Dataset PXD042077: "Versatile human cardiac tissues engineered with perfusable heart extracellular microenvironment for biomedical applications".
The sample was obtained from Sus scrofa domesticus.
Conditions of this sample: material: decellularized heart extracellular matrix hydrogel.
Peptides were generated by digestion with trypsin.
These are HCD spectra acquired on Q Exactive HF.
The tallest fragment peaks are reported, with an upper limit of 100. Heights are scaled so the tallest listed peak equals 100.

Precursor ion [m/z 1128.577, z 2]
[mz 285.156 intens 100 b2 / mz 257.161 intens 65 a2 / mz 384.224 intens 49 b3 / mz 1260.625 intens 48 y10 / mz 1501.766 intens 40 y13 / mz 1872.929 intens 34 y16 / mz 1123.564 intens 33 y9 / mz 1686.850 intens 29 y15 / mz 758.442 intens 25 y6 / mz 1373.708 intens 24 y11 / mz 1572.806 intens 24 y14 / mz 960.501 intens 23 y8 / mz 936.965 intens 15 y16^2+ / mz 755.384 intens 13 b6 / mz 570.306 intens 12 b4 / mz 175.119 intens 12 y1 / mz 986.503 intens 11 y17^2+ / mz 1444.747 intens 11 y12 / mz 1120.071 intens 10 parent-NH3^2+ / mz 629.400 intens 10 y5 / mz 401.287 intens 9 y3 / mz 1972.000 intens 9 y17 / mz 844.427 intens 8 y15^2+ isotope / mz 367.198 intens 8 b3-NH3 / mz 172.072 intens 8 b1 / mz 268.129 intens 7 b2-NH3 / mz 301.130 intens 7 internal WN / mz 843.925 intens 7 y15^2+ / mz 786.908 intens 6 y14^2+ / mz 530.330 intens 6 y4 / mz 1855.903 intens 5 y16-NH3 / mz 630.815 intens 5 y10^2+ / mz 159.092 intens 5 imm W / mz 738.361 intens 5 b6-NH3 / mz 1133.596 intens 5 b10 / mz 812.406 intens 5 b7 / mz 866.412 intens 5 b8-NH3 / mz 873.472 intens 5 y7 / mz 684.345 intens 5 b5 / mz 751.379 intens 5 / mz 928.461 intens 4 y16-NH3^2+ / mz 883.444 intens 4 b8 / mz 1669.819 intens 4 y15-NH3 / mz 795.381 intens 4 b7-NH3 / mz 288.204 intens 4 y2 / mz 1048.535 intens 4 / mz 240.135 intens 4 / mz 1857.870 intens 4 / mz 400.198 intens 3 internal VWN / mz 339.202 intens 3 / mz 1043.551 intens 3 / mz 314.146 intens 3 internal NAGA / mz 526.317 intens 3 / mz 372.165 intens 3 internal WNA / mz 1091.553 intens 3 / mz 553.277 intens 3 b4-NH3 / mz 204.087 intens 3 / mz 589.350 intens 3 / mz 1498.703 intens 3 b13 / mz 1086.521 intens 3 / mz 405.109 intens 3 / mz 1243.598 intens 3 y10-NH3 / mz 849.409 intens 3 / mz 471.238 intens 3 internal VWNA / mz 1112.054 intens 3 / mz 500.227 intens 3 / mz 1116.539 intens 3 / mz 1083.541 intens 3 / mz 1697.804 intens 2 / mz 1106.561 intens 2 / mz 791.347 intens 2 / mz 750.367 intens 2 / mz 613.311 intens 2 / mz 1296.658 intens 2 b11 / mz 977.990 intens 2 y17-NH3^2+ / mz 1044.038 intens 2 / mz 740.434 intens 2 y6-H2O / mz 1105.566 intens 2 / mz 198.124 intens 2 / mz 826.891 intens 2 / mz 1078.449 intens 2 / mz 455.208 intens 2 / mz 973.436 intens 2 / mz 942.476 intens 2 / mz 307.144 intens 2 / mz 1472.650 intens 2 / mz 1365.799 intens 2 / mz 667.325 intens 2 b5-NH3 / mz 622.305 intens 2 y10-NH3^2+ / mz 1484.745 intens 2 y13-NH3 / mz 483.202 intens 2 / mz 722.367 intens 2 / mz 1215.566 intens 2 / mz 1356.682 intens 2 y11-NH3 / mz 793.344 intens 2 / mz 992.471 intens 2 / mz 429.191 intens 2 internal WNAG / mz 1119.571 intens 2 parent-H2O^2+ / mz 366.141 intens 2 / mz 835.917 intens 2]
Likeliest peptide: [+57.0215]-NLVWNAGALHYSDEVEIIR, favoured